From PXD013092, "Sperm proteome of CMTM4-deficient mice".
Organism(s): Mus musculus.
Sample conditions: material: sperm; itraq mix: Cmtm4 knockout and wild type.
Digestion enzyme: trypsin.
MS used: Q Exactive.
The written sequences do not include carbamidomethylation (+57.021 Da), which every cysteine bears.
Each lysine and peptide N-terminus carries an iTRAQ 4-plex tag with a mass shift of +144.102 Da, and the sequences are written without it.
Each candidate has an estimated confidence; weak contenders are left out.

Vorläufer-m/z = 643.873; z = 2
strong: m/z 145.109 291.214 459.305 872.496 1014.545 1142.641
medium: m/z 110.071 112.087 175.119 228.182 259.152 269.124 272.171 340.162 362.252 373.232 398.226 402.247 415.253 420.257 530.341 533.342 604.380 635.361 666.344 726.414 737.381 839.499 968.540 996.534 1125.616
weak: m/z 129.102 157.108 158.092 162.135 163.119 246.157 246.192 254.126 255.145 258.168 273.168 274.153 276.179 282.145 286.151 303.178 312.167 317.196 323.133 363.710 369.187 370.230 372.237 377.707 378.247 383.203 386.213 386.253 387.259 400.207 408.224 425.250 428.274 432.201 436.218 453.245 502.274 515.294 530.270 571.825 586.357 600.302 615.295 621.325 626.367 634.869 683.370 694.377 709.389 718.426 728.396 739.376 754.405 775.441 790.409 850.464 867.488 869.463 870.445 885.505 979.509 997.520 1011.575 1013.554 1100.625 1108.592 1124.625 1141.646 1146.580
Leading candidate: NRPGNALEK
Estimated confidence: 99%
Formula: C49[13C]6H95N17[15N]2O16 | Calculated mass: 1285.7346 Da | Bonds covered: 8 of 8 | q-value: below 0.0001 | From protein: Cytochrome b-c1 complex subunit 1, mitochondrial (Uqcrc1, Q9CZ13) | Residues: 103-111 | Organism: Mus musculus | Order not shown by the fragments: none
Peaks accounted for: 112.087 (imm. R-NH3), 145.109 (cleaved tag), 259.152 (b1), 269.124 (internal PGN), 291.214 (y1), 340.162 (internal PGNA), 377.707 (b6++), 387.259 (a2), 398.226 (b2-NH3), 402.247 (y2-H2O), 415.253 (b2), 420.257 (y2), 453.245 (internal PGNAL), 533.342 (y3), 604.380 (y4), 634.869 (precursor-H2O++), 635.361 (precursor-NH3++), 666.344 (b5-NH3), 683.370 (b5), 718.426 (y5), 726.414 (a6), 737.381 (b6-NH3), 754.405 (b6), 775.441 (y6), 839.499 (a7), 850.464 (b7-NH3), 867.488 (b7), 872.496 (y7), 968.540 (a8), 979.509 (b8-NH3), 996.534 (b8), 1011.575 (y8-NH3)